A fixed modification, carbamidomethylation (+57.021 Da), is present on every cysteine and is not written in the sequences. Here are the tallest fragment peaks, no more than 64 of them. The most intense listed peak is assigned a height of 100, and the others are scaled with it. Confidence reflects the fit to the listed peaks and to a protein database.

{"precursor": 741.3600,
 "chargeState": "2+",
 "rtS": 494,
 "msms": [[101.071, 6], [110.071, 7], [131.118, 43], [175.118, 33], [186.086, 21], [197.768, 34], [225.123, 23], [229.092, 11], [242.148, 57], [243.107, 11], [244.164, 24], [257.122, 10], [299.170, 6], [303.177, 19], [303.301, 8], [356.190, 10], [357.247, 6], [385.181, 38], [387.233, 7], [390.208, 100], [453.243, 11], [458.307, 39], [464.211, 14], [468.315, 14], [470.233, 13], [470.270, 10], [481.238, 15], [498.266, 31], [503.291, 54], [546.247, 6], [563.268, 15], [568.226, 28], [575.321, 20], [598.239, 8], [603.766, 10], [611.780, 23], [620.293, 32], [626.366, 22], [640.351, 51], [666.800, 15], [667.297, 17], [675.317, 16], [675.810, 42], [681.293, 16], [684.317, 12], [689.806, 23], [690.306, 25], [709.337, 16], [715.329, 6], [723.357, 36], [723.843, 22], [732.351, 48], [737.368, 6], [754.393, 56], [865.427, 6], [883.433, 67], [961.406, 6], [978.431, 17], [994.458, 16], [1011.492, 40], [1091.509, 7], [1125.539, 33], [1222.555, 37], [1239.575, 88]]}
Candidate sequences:
1. LQNNQENHLSQR via the M+1 peak [0.90]
Modifications: none
Elemental formula: C59H97N23O22
Matched intensity: 62%
Cleavages seen: 11 of 11
Taxon: Homo sapiens
Order not shown by the fragments: none
Fragment matches: 101.071 -> Q immonium; 110.071 -> H immonium; 175.118 -> y1; 225.123 -> b2-NH3; 229.092 -> NN internal; 242.148 -> b2; 243.107 -> QN internal; 303.177 -> y2; 356.190 -> b3; 390.208 -> y3; 470.233 -> b4; 503.291 -> y4; 563.268 -> y9++; 611.780 -> y10-NH3++; 620.293 -> y10++; 640.351 -> y5; 675.317 -> y11-H2O++; 675.810 -> y11-NH3++; 684.317 -> y11++; 732.351 -> p-NH3++; 737.368 -> y6-NH3; 754.393 -> y6; 865.427 -> y7-H2O; 883.433 -> y7; 961.406 -> b8-NH3; 978.431 -> b8; 994.458 -> y8-NH3; 1011.492 -> y8; 1091.509 -> b9; 1125.539 -> y9; 1222.555 -> y10-NH3; 1239.575 -> y10

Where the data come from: This sample is of Homo sapiens origin. Conditions of this sample: strain: HEK293; material: cells; extract: total proteome; method: SILAC labelling; fraction: 13. Proteolysis was carried out with trypsin. MS/MS fragmentation: HCD.